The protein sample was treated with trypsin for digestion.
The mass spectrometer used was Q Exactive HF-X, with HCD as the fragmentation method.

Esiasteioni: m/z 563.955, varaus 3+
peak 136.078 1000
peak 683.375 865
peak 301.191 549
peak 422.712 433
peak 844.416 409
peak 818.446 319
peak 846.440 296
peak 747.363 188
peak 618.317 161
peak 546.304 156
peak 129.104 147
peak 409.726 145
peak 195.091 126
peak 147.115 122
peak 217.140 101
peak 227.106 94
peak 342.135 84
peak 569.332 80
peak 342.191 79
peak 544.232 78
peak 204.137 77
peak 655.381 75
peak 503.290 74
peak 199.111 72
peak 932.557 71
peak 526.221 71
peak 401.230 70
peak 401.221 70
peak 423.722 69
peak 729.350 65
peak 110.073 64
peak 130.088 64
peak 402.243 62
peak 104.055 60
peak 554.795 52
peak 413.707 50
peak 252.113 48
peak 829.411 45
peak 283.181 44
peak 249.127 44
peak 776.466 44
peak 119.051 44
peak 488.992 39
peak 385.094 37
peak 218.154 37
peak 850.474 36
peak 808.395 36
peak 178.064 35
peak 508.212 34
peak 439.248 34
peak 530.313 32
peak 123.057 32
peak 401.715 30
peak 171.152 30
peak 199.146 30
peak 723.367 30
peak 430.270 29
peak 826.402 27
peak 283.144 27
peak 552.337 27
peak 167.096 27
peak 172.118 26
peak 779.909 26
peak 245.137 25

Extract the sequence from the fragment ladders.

A precursor at m/z 563.955 with charge 3+ means a neutral mass of 1688.843 Da.

Starting from water plus a proton (19.018), the y series reads from the C-terminus:
y1 147.115: +128.097 = K
y2 204.137: +57.022 = G
y3 301.191: +97.054 = P
y4 402.243: +101.052 = T
y5 503.290: +101.047 = T
y6 618.317: +115.027 = D
y7 747.363: +129.046 = E
y8 844.416: +97.053 = P
What is left from the last y ion to MH+: 845.43 = a gap, left open

Here is the b series, read from the N-terminus and starting from a proton (1.007):
b2 245.137: +244.130 = perhaps F + P, or L/I + M (order unknown)
b 569.332: +324.195 = a gap, left open
b 683.375: +114.043 = N
b 846.440: +163.065 = Y

What the steps support is [244.130 Da][324.195 Da]NYPEDTTPGK; they leave the rest open.

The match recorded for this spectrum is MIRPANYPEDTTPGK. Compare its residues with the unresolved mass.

244.130 = MI (calculated 244.125)
324.195 = RPA (calculated 324.191)
Peptide mass: 1688.819 Da (calculated).

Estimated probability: 99%
Peaks accounted for: 147.12: y_1 | 204.14: y_2 | 301.19: y_3 | 402.24: y_4 | 503.29: y_5 | 618.32: y_6 | 747.36: y_7 | 844.42: y_8 | 422.71: y_8++ | 723.37: y_13++ | 779.91: y_14++ | 245.14: b_2 | 569.33: b_5 | 683.38: b_6 | 342.19: b_6++ | 846.44: b_7 | 423.72: b_7++ | 129.10: y_1-H2O | 130.09: y_1-NH3 | 283.18: y_3-H2O | 729.35: y_7-H2O | 826.40: y_8-H2O | 413.71: y_8-H2O++ | 829.41: b_7-NH3 | 217.14: a_2 | 655.38: a_6 | 818.45: a_7 | 199.11: int. TP | 227.11: int. PE | 283.14: int. PAN | 342.14: int. PED | 439.25: int. RPAN | 544.23: int. PEDTT | 104.06: imm. M | 136.08: imm. Y